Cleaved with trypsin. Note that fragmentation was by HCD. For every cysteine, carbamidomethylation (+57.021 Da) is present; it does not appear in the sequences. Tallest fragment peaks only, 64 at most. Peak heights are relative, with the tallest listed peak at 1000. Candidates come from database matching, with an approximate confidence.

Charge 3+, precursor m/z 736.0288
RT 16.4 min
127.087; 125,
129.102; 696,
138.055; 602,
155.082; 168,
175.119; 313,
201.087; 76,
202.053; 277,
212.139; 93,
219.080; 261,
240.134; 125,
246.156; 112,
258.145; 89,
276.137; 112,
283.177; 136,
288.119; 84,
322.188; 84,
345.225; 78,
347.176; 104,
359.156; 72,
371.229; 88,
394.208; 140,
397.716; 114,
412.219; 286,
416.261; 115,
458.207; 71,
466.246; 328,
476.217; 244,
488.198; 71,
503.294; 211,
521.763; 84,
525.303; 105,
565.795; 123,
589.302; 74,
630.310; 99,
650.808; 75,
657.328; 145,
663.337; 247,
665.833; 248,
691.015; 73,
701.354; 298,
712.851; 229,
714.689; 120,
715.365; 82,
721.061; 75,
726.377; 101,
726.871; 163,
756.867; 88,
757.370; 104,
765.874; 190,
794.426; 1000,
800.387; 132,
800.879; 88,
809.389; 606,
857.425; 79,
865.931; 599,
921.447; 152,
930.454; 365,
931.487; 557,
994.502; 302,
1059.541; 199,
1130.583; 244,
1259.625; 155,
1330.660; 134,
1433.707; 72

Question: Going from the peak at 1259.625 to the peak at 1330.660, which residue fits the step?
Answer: The two peaks differ by 71.035; this matches alanine (A), residue mass 71.037.

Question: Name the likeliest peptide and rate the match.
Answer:
1) AM(+15.99)KELSEAAEAQHGPHSAVAR (99%)

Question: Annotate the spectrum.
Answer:
175.119  y1 +R
246.156  y2 +A
345.225  y3 +V
416.261  y4 +A
503.294  y5 +S
794.426  y8 +GPH
397.716  y8^2
931.487  y9 +H
466.246  y9^2
1059.541  y10 +Q
1130.583  y11 +A
565.795  y11^2
1259.625  y12 +E
630.310  y12^2
1330.660  y13 +A
665.833  y13^2
701.354  y14^2 +A
765.874  y15^2 +E
809.389  y16^2 +S
865.931  y17^2 +L
930.454  y18^2 +E
994.502  y19^2 +K
663.337  y19^3
219.080  b2 +AM(+15.99)
347.176  b3 +K
476.217  b4 +E
589.302  b5 +L
521.763  y10-NH3^2
756.867  y15-H2O^2
800.387  y16-H2O^2
800.879  y16-NH3^2
857.425  y17-NH3^2
921.447  y18-H2O^2
155.082  b2-CH4SO
283.177  b3-CH4SO
412.219  b4-CH4SO
458.207  b4-H2O
525.303  b5-CH4SO
201.087  internal EA
240.134  internal KE-H2O
258.145  internal KE
276.137  internal M(+15.99)K
288.119  internal SEA
359.156  internal SEAA
371.229  internal KEL
757.370  y15-H2O^2 13C